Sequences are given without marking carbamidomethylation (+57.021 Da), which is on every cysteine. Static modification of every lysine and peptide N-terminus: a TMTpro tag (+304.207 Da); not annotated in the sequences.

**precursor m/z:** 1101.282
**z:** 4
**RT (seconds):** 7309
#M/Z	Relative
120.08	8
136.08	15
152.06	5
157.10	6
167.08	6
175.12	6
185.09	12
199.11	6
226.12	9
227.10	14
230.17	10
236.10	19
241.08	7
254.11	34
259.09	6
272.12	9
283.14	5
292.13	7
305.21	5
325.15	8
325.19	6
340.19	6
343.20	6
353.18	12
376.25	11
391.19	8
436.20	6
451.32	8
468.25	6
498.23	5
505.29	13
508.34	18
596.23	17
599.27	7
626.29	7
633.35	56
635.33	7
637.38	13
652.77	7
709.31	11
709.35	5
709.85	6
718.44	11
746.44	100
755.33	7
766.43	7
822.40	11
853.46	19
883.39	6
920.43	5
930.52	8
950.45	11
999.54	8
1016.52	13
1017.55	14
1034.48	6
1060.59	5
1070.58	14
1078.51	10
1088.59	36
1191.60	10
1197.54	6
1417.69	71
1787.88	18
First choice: AEQLPSSAPQGSQQEQGEEESLPSSVPELQQLLCCTR
Estimated confidence: very likely, 90%
Chemical formula: C176[13C]7H298N50[15N]2O69S2
Calculated monoisotopic mass: 4401.1025 Da
Explained intensity: 72%
Backbone bonds with an ion: 17 of 36
Protein: Rab GTPase-binding effector protein 2 (RABEP2, Q9H5N1)
Observed mass: 4401.099 Da
Order not fixed by the main ion series: P5-S6, P9-L22, P23-V26, P27-E28, C35-T36
Peak labels: {"int(PS-CO)": 157.10, "int(PS-H2O)": 167.08, "y1": 175.12, "int(PS)": 185.09, "int(PE-CO)": 199.11, "int(PQ)": 226.12, "int(PE)": 227.10, "int(EE-H2O)": 241.08, "int(PSS-H2O)": 254.11, "int(EE)": 259.09, "int(PSS)": 272.12, "int(PQG)": 283.14, "cleaved tag": 305.21, "int(PEL)": 340.19, "b1": 376.25, "y3": 436.20, "int(EQLP)": 468.25, "int(PQGSQ)": 498.23, "b2": 505.29, "y4": 596.23, "int(PQGSQQ)": 626.29, "b3": 633.35, "y5": 709.31, "y11^2": 709.35, "y11^2 isotope": 709.85, "a4": 718.44, "b4": 746.44, "y6": 822.40, "b6": 930.52, "y7": 950.45, "b7-H2O": 999.54, "b7": 1017.55, "a8": 1060.59, "b8-H2O": 1070.58, "y8": 1078.51, "b8": 1088.59, "y9": 1191.60, "y11": 1417.69, "y15": 1787.88}

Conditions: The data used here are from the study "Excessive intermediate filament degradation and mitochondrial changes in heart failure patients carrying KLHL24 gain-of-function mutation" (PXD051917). This sample is of Homo sapiens origin. Proteolysis: trypsin. The measurements used Orbitrap Exploris 480 as the mass spectrometer and HCD for fragmentation.